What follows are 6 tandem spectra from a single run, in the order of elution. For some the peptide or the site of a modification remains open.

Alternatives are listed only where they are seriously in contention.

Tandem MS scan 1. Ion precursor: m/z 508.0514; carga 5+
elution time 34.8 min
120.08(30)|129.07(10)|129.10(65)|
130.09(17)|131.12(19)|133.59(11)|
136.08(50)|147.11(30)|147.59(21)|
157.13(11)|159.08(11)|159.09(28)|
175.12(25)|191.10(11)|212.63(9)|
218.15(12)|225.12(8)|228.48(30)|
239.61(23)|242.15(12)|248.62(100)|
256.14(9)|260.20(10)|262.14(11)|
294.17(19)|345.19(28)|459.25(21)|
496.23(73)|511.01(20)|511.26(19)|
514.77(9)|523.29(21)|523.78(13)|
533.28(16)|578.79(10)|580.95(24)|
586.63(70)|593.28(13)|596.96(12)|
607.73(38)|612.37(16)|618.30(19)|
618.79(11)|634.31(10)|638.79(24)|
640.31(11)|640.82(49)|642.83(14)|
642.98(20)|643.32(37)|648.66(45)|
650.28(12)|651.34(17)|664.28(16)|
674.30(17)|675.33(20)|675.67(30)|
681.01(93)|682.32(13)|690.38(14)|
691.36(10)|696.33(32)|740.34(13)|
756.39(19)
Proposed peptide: RHSDPWGRQDQQQLDRPFNR
Match probability: 99%
Peak annotations:
175.12,y1 +R
533.28,y4 +PFN
345.19,y5(2+) +R
459.25,y7(2+) +LD
523.29,y8(2+) +Q
651.34,y10(2+) +QQ
586.63,y14(3+)
648.66,y15(3+) +W
681.01,y16(3+) +P
294.17,b2 +RH
147.59,b2(2+)
191.10,b3(2+) +S
496.23,b4 +D
248.62,b4(2+)
593.28,b5 +P
682.32,b11(2+)
514.77,y8-17(2+)
578.79,y9-17(2+)
642.83,y10-17(2+)
239.61,b4-18(2+)
242.15,int(QL)
740.34,int(PWGRQD)
120.08,Imm-F
159.09,Imm-W

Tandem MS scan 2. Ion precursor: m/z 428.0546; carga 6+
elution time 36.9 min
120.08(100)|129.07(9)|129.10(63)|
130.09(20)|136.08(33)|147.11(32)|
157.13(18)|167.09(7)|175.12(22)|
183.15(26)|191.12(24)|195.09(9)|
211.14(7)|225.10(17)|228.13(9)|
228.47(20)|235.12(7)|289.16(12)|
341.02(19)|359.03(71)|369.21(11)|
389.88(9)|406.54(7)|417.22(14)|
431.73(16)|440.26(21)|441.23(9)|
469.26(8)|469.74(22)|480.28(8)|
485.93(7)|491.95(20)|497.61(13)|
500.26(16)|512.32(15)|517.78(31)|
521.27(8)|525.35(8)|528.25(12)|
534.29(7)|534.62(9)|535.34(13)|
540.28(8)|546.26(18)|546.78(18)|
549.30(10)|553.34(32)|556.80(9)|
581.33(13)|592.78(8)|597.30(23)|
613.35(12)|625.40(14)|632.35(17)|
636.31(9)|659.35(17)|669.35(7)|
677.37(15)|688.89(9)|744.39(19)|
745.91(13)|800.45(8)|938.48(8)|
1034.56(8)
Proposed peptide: AFSHSSNLTQHQLLHTGERPFR
Match probability: 90%
Peak annotations:
175.12,y1 +R
431.73,y7(2+)
500.26,y8(2+) +H
556.80,y9(2+) +L
613.35,y10(2+) +L
677.37,y11(2+) +Q
745.91,y12(2+) +H
497.61,y12(3+)
540.28,y13(3+) +Q
744.39,y6-17
528.25,b10-18(2+)
191.12,a2
120.08,Imm-F
Likely co-fragmented peptide: VRVPTIPITKPHTMKPAPR, charge 5, m/z 428.66; its peaks: y4 440.26, b5 553.34, y7 800.45, y9 1034.56

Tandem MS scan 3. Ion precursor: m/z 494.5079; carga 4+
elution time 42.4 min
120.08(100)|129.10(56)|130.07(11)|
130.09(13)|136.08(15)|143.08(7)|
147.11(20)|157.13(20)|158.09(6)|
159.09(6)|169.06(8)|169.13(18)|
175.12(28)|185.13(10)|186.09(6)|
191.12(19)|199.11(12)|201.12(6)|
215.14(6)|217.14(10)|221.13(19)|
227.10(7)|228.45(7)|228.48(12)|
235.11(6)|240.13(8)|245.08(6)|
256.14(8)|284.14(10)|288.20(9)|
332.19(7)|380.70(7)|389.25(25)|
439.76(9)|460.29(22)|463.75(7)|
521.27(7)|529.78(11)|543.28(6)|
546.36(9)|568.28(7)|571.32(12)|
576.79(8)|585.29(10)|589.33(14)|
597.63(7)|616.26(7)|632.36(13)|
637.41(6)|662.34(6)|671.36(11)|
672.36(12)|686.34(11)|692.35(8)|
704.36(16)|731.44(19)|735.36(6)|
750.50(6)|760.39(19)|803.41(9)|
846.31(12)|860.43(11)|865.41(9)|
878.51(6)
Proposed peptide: LAANDFFRHQLSKDGQK
Match probability: 90%
Peak annotations:
147.11,y1 +K
332.19,y3 +GQ
662.34,y6 +SKD
672.36,y11(2+)
803.41,y13(2+) +DF
860.43,y14(2+) +N
597.63,y15(3+) +A
185.13,b2 +LA
129.10,y1-18
130.09,y1-17
692.35,b12-17(2+)
157.13,a2
120.08,Imm-F
Likely co-fragmented peptide: MRAPSKPWSQVDEATIR, charge 4, m/z 493.76; its peaks: y1 175.12, y2 288.20, y3 389.25, y4 460.29, y5 589.33, b6 671.36, y6 704.36

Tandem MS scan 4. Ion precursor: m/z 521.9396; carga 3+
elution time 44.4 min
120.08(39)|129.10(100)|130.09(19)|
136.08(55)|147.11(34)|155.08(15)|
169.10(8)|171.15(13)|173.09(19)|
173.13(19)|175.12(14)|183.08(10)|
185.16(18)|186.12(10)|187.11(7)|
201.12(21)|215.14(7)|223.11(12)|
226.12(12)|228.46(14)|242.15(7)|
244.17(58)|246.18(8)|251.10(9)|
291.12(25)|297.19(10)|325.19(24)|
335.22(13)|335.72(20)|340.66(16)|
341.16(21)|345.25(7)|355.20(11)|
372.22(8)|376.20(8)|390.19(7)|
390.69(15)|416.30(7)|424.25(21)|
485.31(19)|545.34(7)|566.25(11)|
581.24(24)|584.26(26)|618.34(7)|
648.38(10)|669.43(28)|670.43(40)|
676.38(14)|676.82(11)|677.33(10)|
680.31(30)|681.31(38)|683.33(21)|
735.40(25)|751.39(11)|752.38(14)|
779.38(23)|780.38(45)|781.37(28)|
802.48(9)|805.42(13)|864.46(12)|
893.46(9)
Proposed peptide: DLKDSSIEMELRK
Match probability: 90%
Peak annotations:
147.11,y1 +K
416.30,y3 +LR
545.34,y4 +E
676.38,y5 +M
805.42,y6 +E
129.10,y1-18
130.09,y1-17
201.12,a2

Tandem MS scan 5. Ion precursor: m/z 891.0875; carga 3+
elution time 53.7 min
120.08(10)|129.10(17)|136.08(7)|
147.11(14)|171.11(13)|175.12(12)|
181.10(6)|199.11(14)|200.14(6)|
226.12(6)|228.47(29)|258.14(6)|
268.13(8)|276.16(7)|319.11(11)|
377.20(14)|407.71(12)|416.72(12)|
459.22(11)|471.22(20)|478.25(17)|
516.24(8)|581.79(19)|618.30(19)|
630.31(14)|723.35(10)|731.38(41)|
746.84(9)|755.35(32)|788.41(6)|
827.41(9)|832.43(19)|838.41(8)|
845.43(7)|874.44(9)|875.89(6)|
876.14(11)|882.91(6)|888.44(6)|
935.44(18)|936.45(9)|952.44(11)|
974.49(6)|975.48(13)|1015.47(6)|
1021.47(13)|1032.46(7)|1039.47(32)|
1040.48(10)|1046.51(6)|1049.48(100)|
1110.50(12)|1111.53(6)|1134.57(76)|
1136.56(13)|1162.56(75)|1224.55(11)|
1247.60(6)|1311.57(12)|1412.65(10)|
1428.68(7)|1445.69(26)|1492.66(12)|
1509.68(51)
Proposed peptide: RNAEFLTCNIPTSNASNNM[+15.9949]VTTEK
Match probability: 99%
Peak annotations:
147.11,y1 +K
276.16,y2 +E
377.20,y3 +T
478.25,y4 +T
838.41,y7 +NM[+15.9949]V
952.44,y8 +N
1039.47,y9 +S
1110.50,y10 +A
1224.55,y11 +N
1311.57,y12 +S
1412.65,y13 +T
1509.68,y14 +P
755.35,y14(2+)
471.22,b4
618.30,b5 +F
731.38,b6 +L
832.43,b7 +T
416.72,b7(2+)
935.44,b8 +C
1049.48,b9 +N
1162.56,b10 +I
581.79,b10(2+)
630.31,b11(2+) +P
129.10,y1-18
258.14,y2-18
888.44,y8-64
975.48,y9-64
1021.47,y9-18
1046.51,y10-64
1445.69,y14-64
1492.66,y14-17
723.35,y14-64(2+)
746.84,y14-17(2+)
407.71,b7-18(2+)
459.22,b8-18(2+)
1032.46,b9-17
516.24,b9-18(2+)
1134.57,a10
171.11,int(PT-28)
181.10,int(PT-18)
199.11,int(PT)
319.11,int(TCN)
120.08,Imm-F

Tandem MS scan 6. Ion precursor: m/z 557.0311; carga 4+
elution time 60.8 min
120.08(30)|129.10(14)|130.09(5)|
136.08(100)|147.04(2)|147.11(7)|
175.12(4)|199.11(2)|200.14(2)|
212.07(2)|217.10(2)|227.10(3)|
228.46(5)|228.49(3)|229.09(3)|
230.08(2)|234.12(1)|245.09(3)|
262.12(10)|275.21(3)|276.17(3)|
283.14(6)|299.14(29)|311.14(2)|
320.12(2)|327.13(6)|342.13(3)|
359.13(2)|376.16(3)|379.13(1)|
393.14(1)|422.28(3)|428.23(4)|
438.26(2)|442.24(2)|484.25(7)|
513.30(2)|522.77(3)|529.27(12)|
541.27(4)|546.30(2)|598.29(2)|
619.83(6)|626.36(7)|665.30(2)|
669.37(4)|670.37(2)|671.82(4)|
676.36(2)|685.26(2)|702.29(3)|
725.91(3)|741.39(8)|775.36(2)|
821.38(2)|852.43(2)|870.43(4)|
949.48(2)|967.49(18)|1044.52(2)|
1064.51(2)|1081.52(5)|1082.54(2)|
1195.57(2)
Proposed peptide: KIAAEYYDNLPHYNSWIK
Match probability: 60%
Peak annotations:
147.11,y1 +K
1044.52,y8
522.77,y8(2+)
513.30,b5
676.36,b6 +Y
129.10,y1-18
130.09,y1-17
393.14,int(YDN)
136.08,Imm-Y

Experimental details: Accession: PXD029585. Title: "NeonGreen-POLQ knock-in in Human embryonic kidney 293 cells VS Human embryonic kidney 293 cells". Taxon: Homo sapiens. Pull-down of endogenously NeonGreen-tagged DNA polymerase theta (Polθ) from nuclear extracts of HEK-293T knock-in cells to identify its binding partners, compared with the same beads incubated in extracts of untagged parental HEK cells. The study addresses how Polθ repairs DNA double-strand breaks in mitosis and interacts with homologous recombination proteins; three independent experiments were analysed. Conditions of this sample: strain: HEK-293T; material: nuclear extract; extract: mNeonGreen-Trap immunoprecipitation. Digestion enzyme: trypsin. Fragment spectra were generated by HCD and measured on Orbitrap Exploris 480.